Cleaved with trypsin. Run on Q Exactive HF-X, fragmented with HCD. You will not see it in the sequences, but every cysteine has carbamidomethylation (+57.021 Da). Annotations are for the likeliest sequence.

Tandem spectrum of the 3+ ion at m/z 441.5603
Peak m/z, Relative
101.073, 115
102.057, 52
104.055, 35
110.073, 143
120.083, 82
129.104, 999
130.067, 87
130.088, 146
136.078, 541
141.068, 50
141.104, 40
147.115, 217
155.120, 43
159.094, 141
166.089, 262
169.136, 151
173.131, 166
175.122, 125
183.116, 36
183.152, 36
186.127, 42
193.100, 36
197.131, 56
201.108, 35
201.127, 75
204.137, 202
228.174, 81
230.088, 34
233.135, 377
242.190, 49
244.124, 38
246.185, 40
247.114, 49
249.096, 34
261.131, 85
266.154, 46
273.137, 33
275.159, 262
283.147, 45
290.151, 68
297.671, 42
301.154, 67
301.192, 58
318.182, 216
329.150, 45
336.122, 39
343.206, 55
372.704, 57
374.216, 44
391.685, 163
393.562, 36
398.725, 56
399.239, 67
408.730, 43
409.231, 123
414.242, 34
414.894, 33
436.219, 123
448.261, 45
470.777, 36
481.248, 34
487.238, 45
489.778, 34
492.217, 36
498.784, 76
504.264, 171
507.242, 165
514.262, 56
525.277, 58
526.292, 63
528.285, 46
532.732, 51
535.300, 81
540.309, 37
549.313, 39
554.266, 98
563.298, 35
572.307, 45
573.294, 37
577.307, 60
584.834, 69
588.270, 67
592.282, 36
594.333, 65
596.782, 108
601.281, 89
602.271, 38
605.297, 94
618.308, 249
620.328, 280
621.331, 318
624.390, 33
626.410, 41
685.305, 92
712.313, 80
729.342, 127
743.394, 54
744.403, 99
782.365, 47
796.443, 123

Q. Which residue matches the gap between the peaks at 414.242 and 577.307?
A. The match is tyrosine (Y): gap 163.065, residue mass 163.063.

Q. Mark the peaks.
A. y1 = 147.115, y2 = 204.137, y3 = 318.182, y4 = 504.264, y5 = 618.308, y10^2 = 605.297, b2 = 242.190, b4 = 414.242, b5 = 577.307, y1-H2O = 129.104, y1-NH3 = 130.088, y2-H2O = 186.127, y3-NH3 = 301.154, y4-NH3 = 487.238, y4-NH3^2 = 244.124, y5-NH3 = 601.281, y6-NH3 = 729.342, y9-NH3^2 = 532.732, y10-NH3^2 = 596.782, a5 = 549.313, internal-DGY = 336.122, imm Q = 101.073, imm Y = 136.078, imm W = 159.094

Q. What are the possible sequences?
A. LKDGYQNWNGK (99%)

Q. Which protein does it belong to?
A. Sulfurtransferase (CKN69_12245, A0A7Z8CWI6, Carnobacterium divergens), residues 116 to 126 (other genes whose proteins hold it: 1).

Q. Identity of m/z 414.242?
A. The annotation at m/z 414.242 is b4, which stands for the first 4 residues (LKDG), charge 1+.